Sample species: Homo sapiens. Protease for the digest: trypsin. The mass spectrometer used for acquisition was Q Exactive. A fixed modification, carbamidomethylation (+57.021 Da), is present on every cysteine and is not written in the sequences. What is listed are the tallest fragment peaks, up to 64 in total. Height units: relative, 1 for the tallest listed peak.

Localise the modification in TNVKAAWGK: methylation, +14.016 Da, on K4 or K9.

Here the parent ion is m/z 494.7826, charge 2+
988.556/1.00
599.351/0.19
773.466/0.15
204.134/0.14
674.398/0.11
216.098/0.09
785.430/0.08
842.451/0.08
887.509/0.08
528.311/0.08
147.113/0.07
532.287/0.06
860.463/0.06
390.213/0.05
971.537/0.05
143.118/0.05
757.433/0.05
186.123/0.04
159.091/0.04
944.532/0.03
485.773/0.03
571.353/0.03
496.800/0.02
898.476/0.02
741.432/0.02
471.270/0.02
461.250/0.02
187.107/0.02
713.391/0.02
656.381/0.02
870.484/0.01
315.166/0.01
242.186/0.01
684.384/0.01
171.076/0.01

The modified residue is K4: TNVK(+14.02)AAWGK. ion(s): y2 at 204.134, b6 at 599.351 and b7 at 785.430 | fits: K4 | does not fit: K9.

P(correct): 90%
Peaks accounted for: 147.113 is y1 | 204.134 is y2 | 390.213 is y3 | 461.250 is y4 | 532.287 is y5 | 674.398 is y6 | 773.466 is y7 | 887.509 is y8 | 216.098 is b2 | 315.166 is b3 | 528.311 is b5 | 599.351 is b6 | 785.430 is b7 | 842.451 is b8 | 186.123 is y2-H2O | 187.107 is y2-NH3 | 870.484 is y8-NH3 | 571.353 is a6 | 757.433 is a7 | 485.773 is prec-H2O 2+ | 988.556 is prec | 242.186 is internal VK(+14.02) | 471.270 is internal K(+14.02)AAW | 159.091 is imm W